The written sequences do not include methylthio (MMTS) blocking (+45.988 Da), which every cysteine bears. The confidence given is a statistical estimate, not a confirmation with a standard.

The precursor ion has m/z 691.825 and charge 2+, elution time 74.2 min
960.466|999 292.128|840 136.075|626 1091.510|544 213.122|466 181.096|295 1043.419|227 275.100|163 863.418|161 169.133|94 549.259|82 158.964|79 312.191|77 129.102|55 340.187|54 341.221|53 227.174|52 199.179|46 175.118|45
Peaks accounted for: imm Y = 136.075, y1 = 175.118, b2-NH3 = 275.100, b2 = 292.128, y5 = 549.259, y8 = 863.418, y9 = 960.466, y10 = 1091.510
ID: YQMPSNLSSEAR
Est. probability: 0.90
Calculated monoisotopic mass: 1381.6296 Da
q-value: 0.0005
Organism: Saccharomyces cerevisiae

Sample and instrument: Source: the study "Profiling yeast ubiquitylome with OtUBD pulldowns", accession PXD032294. Biological source: Saccharomyces cerevisiae. Recorded for this sample: material: whole cell lysate, affinity pulldown eluate; medium: YPD; time: mid-exponential phase. Protease: trypsin. The spectra were recorded on Q Exactive.